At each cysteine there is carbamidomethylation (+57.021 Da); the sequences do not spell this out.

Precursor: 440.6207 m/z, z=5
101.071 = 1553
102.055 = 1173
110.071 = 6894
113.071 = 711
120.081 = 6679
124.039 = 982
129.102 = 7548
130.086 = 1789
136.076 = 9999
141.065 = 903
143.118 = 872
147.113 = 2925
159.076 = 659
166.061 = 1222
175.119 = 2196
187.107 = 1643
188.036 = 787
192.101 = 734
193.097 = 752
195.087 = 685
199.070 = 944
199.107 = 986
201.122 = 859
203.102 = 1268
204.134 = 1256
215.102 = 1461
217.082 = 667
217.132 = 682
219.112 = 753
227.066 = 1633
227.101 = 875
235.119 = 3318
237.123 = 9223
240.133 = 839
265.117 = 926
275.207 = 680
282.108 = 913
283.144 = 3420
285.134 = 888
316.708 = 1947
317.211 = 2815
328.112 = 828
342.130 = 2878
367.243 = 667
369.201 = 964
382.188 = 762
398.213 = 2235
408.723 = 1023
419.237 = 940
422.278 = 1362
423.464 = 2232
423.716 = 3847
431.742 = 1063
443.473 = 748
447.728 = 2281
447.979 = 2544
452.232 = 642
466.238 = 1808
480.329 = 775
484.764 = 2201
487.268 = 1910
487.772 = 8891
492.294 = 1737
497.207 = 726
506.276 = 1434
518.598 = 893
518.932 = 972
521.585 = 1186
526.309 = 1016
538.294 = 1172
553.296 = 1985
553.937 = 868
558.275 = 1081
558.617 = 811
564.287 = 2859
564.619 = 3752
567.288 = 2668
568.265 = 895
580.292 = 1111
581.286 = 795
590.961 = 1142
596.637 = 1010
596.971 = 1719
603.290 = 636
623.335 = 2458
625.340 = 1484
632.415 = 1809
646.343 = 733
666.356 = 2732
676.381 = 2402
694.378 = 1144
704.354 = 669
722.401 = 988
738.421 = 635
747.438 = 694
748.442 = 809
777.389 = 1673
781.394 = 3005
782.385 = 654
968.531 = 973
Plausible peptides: {"TYFPHFDVSHGSAQVKGHGK": "99%"}
Elemental formula: C100H143N29O28
Monoisotopic mass: 2198.0657 Da
Mass error: +0.6 ppm
Bonds covered: 11 of 19
Measured neutral mass: 2198.067 Da
Order taken from the database: T1-Y2, F6-D7, V8-S9, G11-V15, G17-H18
Peaks accounted for:
136.08	imm Y
237.12	a2
129.10	y1-18
110.07	imm H
120.08	imm F
564.62	y16^3+ 13C
147.11	y1
564.29	y16^3+
398.21	y4
484.76	y10^2+
553.30	y11^2+
130.09	y1-17
596.97	y17^3+ 13C
777.39	y15^2+
187.11	y2-17
101.07	imm Q
204.13	y2
526.31	y5
596.64	y17^3+
968.53	y10
518.93	y15^3+ 13C
369.20	y11^3+
265.12	b2
518.60	y15^3+
382.19	internal-FPH
646.34	y13^2+

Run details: The origin of the sample is Mus musculus. Recorded for this sample: genotype: wild type; material: lung; extract: integral membrane fraction (carbonate-extracted); time: adult. Digestion of the proteins employed trypsin.